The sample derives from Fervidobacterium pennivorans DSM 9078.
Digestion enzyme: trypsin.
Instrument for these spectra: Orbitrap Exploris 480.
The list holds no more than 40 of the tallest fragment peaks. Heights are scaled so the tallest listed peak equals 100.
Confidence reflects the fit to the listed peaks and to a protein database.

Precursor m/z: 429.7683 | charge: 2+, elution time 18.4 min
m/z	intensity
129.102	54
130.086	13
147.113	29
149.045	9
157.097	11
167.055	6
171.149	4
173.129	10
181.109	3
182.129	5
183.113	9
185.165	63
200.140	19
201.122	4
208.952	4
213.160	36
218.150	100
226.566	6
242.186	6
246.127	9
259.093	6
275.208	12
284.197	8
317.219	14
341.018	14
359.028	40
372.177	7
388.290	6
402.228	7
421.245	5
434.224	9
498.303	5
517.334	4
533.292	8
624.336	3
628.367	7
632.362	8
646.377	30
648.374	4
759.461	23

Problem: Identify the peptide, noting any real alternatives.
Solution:
* VLEEIKK - 95%

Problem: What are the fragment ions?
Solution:
185.165 → a2
129.102 → y1-H2O
213.160 → b2
646.377 → y5
147.113 → y1
759.461 → y6
130.086 → y1-NH3
275.208 → y2
372.177 → internal-LEE
628.367 → y5-H2O
388.290 → y3
517.334 → y4

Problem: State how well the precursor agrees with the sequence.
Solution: The error is -0.2 ppm relative to the theoretical m/z of 429.7684.